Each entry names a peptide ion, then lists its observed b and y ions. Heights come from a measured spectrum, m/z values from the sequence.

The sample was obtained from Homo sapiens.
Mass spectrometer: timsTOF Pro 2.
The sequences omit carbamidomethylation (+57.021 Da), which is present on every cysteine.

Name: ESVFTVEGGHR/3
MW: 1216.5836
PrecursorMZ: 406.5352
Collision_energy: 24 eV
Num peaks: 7
426.221 52 y4+
501.262 64 y9++
555.263 40 y5+
564.266 33 b5+
654.332 100 y6+
755.379 60 y7+
902.448 17 y8+

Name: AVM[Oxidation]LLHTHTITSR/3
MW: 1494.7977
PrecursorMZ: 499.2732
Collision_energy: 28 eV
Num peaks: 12
357.698 54 y6++
363.199 49 y3+
476.283 59 y4+
476.752 100 y8++
533.294 81 y9++
577.330 40 y5+
589.836 58 y10++
617.834 52 b11++
663.353 56 y11++
714.389 22 y6+
815.437 48 y7+
1178.664 23 y10+

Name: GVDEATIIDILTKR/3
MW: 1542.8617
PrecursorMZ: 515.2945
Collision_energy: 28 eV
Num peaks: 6
272.124 51 b3+
517.346 55 y4+
572.358 64 y10++
694.393 67 y12++
745.457 100 y6+
971.625 40 y8+

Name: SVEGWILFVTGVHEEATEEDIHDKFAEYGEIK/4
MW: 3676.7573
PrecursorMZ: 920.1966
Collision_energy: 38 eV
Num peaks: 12
316.150 38 b3+
373.172 43 b4+
559.251 45 b5+
609.324 45 y5+
672.335 71 b6+
785.419 35 b7+
956.472 35 y8+
1127.013 32 y19++
1132.604 15 b10+
1324.112 100 y23++
1336.653 14 y11+
1373.646 38 y24++

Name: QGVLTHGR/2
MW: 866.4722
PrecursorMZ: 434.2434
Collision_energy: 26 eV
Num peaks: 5
369.199 100 y3+
470.247 56 y4+
583.331 58 y5+
682.399 21 y6+
739.421 70 y7+

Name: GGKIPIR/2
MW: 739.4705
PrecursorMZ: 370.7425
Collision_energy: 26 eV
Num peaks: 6
243.145 54 b3+
356.229 100 b4+
385.256 86 y3+
498.340 47 y4+
626.435 48 y5+
683.456 63 y6+

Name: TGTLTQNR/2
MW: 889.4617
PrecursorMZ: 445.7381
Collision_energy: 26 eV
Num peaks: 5
417.220 70 y3+
518.268 100 y4+
631.352 77 y5+
732.400 43 y6+
789.421 43 y7+

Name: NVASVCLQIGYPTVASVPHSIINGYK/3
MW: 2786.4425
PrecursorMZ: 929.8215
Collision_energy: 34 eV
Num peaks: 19
214.119 50 b2+
285.156 23 b3+
471.256 72 b5+
607.830 60 y11++
631.287 35 b6+
643.349 40 y12++
744.371 100 b7+
791.933 86 y15++
872.429 55 b8+
901.975 57 y17++
931.500 67 y8+
985.514 37 b9+
1028.552 24 y9+
1079.089 53 y20++
1127.621 33 y10+
1159.104 51 y21++
1205.598 21 b11+
1252.154 32 y23++
1485.806 21 y14+

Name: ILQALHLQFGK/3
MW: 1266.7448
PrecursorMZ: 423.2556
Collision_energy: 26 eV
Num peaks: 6
577.838 80 y10++
592.345 66 y5+
676.414 100 b6+
729.404 18 y6+
842.488 46 y7+
913.525 84 y8+

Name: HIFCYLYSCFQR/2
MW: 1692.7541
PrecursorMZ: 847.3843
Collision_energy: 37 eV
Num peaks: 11
251.150 90 b2+
398.219 85 b3+
558.249 48 b4+
697.309 49 y5+
721.313 63 b5+
834.397 55 b6+
860.372 100 y6+
973.456 52 y7+
997.460 45 b7+
1296.550 82 y9+
1443.618 59 y10+

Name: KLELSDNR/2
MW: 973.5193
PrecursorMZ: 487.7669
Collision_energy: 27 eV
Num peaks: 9
289.162 45 y2+
371.229 83 b3+
404.189 77 y3+
484.313 38 b4+
491.221 43 y4+
604.305 55 y5+
686.372 31 b6+
733.348 100 y6+
846.432 69 y7+